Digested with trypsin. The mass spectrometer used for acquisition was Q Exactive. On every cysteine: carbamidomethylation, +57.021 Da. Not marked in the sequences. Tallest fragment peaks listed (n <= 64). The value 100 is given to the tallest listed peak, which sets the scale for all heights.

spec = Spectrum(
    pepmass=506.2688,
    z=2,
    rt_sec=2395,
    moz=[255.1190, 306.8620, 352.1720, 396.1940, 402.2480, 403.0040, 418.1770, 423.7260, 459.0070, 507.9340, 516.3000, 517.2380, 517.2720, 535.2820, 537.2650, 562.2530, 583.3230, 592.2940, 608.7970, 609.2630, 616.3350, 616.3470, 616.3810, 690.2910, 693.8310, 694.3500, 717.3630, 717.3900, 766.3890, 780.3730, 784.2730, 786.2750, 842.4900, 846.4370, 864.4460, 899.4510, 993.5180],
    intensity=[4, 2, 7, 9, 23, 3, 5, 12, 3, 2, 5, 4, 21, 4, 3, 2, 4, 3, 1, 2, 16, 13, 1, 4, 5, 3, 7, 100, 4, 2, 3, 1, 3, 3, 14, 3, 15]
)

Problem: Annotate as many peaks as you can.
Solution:
y4+: 402.2480
y5+ +D: 517.2720
y6+ +V: 616.3470
y7+ +T: 717.3900
y8+ +F: 864.4460
b3+ +FFT: 396.1940
y8-H2O+: 846.4370
y8-H2O++: 423.7260

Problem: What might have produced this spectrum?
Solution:
1) FFTVDAGVR 99%